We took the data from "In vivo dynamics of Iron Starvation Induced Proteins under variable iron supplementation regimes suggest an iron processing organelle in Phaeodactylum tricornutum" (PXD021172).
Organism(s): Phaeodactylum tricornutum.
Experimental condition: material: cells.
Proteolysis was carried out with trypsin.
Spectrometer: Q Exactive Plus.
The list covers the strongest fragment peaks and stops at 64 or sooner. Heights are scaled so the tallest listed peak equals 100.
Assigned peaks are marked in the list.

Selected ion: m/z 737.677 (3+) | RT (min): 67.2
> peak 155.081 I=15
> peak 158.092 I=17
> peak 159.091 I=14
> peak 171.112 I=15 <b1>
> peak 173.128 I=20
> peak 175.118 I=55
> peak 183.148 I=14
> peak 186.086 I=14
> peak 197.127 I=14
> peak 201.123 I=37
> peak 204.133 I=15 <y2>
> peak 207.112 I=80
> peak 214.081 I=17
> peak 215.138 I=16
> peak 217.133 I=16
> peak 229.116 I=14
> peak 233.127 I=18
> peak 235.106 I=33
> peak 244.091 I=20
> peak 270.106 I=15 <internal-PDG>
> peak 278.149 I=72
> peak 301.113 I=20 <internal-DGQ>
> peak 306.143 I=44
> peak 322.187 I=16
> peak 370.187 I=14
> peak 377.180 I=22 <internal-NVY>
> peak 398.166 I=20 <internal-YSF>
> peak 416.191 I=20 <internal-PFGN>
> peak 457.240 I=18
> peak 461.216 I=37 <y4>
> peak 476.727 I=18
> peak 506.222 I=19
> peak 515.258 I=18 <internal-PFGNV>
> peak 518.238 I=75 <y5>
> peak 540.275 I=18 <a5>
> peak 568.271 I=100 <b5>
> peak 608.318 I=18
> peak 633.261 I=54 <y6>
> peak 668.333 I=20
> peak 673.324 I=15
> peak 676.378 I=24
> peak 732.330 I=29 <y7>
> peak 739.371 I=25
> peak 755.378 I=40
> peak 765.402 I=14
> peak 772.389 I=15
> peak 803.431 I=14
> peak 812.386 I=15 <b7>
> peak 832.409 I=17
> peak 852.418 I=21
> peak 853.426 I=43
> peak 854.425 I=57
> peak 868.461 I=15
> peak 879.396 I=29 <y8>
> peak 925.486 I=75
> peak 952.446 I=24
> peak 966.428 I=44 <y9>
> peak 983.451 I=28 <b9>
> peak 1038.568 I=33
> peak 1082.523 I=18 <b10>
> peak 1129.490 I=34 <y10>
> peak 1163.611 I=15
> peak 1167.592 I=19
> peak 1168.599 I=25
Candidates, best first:
1) [Carbamidomethyl]-LPDGQPFGNVYSFVDGPC[Carbamidomethyl]GK	0.85
Molecular formula: C99H143N25O31S; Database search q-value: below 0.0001